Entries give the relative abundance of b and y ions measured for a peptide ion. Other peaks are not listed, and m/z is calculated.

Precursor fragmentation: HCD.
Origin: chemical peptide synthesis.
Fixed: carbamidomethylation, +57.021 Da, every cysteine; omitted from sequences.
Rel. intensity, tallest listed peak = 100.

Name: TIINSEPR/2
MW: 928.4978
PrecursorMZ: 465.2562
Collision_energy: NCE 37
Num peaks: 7
175.119 31 y1
215.139 34 b2
272.172 67 y2
401.214 5 y3
488.246 16 y4
602.289 50 y5
715.373 100 y6

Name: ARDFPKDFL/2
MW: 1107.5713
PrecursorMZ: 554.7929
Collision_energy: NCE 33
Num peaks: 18
132.102 9 y1
228.146 6 b2
245.624 1 b4 2+
279.170 29 y2
294.150 3 b5 2+
343.172 25 b3
358.198 8 b6 2+
415.711 100 b7 2+
489.246 57 b8 2+
490.241 67 b4
522.292 4 y4
587.294 8 b5
619.345 7 y5
715.389 50 b6
766.413 2 y6
830.416 64 b7
881.440 2 y7
977.484 4 b8

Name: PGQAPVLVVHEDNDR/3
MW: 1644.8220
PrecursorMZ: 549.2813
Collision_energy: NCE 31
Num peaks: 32
155.081 13 b2
175.119 14 y1
283.140 41 b3
290.146 1 y2
354.177 26 b4
393.162 32 y6 2+
404.189 14 y3
442.696 15 y7 2+
451.230 2 b5
492.231 8 y8 2+
499.793 3 b10 2+
519.216 11 y4
548.773 24 y9 2+
550.298 14 b6
564.314 3 b11 2+
598.307 7 y10 2+
646.833 100 y11 2+
648.258 30 y5
663.382 19 b7
682.352 41 y12 2+
736.362 2 b14 2+
746.381 6 y13 2+
762.451 10 b8
774.892 42 y14 2+
785.317 61 y6
861.519 4 b9
884.386 46 y7
983.454 26 y8
1096.538 14 y9
1195.607 4 y10
1292.659 12 y11
1363.696 1 y12

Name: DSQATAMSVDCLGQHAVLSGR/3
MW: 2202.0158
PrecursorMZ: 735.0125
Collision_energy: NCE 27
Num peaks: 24
175.119 2 y1
203.066 3 b2
319.172 9 y3
331.125 19 b3
402.162 17 b4
432.257 11 y4
503.210 4 b5
531.325 3 y5
574.247 4 b6
599.311 9 y11 2+
602.362 7 y6
656.825 19 y12 2+
706.359 19 y13 2+
739.421 11 y7
749.875 72 y14 2+
815.395 89 y15 2+
850.914 82 y16 2+
867.480 15 y8
901.438 100 y17 2+
924.501 12 y9
936.956 66 y18 2+
1000.986 4 y19 2+
1197.616 4 y11
1312.643 3 y12

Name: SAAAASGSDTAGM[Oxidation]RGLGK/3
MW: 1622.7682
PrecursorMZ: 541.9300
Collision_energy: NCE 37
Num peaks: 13
147.113 59 y1
159.076 100 b2
204.134 61 y2
230.114 53 b3
301.151 34 b4
374.240 21 y4
453.745 22 y9 2+
583.285 25 y12 2+
626.801 49 y13 2+
662.320 57 y14 2+
697.838 33 y15 2+
733.357 23 y16 2+
805.435 21 y8

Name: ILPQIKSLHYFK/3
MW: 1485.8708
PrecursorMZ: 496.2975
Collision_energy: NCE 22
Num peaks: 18
147.113 1 y1
227.175 16 b2
294.181 1 y2
297.655 1 y4 2+
397.713 1 y6 2+
452.287 1 b4
457.245 1 y3
461.761 1 y7 2+
518.303 1 y8 2+
565.371 1 b5
582.332 1 y9 2+
594.303 1 y4
630.859 100 y10 2+
687.401 4 y11 2+
707.388 1 y5
794.420 1 y6
922.515 1 y7
1035.599 1 y8

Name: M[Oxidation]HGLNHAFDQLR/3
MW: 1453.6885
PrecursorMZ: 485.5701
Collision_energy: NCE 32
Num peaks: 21
175.119 17 y1
285.102 16 b2
285.129 3 b5 2+
288.203 3 y2
342.123 4 b3
353.658 34 b6 2+
389.177 7 b7 2+
416.262 37 y3
443.730 14 y7 2+
455.207 4 b4
500.752 6 y8 2+
531.289 32 y4
557.294 2 y9 2+
569.250 27 b5
585.804 25 y10 2+
654.334 9 y11 2+
678.357 100 y5
706.309 3 b6
749.394 60 y6
886.453 6 y7
1000.496 3 y8

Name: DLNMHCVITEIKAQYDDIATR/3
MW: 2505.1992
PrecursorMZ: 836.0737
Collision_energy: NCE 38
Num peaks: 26
175.119 43 y1
229.118 39 b2
276.167 7 y2
343.161 37 b3
347.204 16 y3
460.288 75 y4
474.202 4 b4
542.749 3 b9 2+
575.315 51 y5
590.801 13 y10 2+
611.261 27 b5
690.342 31 y6
763.379 5 b13 2+
771.291 33 b6
853.405 53 y7
870.360 39 b7
966.453 4 b16 2+
981.464 39 y8
983.444 27 b8
1052.501 100 y9
1180.596 31 y10
1213.534 12 b10
1293.680 10 y11
1326.618 5 b11
1422.722 3 y12
1523.770 6 y13